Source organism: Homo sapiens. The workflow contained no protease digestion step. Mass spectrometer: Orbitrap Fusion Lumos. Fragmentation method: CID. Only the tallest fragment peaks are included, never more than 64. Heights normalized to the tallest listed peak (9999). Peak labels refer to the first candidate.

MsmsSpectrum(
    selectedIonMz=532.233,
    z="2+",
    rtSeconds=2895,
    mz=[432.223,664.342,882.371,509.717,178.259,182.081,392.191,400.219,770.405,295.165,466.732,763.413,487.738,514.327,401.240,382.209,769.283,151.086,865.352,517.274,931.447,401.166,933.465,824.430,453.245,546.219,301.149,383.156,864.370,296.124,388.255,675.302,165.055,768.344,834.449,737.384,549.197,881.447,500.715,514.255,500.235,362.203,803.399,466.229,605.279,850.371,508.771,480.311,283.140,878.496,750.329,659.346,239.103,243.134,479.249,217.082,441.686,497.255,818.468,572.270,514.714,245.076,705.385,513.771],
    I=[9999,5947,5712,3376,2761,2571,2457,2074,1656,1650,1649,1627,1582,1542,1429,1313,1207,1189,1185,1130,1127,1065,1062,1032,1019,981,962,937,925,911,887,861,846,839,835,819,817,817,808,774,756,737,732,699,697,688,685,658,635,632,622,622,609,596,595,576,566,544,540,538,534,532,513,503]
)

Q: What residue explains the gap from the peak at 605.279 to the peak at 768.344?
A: Measured gap 163.065 versus residue mass 163.063: a match to tyrosine (Y).

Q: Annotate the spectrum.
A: 182.08 [y1]; 296.12 [y2]; 546.22 [y4]; 605.28 [b6]; 768.34 [b7]; 500.24 [b5-H2O]; 750.33 [b7-H2O]; 864.37 [b8-H2O]; 865.35 [b8-NH3]

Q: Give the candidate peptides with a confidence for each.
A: TTLSDSYNY
Est. probability: 0.99

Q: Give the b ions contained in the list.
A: b6 and b7.